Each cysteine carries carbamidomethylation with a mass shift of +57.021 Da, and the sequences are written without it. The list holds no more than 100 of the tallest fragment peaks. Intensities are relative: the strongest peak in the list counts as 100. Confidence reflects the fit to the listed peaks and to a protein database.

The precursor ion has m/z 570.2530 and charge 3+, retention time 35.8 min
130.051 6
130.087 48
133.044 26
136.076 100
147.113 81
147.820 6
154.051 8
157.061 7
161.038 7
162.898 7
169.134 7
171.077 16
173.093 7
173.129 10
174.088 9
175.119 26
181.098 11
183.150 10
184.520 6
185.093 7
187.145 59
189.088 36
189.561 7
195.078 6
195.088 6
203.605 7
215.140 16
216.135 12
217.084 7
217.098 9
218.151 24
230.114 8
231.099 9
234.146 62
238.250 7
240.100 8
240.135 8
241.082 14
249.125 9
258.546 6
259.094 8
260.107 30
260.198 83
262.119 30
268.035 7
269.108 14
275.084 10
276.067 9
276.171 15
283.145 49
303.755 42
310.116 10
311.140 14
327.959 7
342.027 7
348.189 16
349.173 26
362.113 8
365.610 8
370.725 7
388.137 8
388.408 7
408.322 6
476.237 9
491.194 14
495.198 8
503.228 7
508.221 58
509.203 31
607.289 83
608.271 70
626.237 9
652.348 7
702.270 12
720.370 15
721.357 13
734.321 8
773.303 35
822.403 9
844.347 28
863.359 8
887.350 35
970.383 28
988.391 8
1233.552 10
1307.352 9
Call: FNMHGDANTIVCN[+0.9840]SK
Conf.: probable
Error: +1.6 ppm; Intensity explained: 33%; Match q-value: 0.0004; Precursor neutral mass: 1707.737 Da; Residues whose order the peaks leave open: F1-N2, M3-D6
Ion assignments: y1-NH3 = 130.087, imm C(cam) = 133.044, y1 = 147.113, y2-H2O = 216.135, y2 = 234.146, b2 = 262.119, int(HGD) = 310.116, y3 = 349.173, y4-H2O = 491.194, y4 = 509.203, y5 = 608.271, b6 = 702.270, y6 = 721.357, b7 = 773.303, y7 = 822.403, b8 = 887.350, b9-H2O = 970.383, b9 = 988.391

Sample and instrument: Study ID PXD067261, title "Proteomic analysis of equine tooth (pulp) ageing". The sample was taken from Equus caballus. Sample conditions: material: dental pulp of cheek tooth; extract: guanidine hydrochloride extract. Proteolytic enzyme: trypsin. The instrument was Q Exactive HF.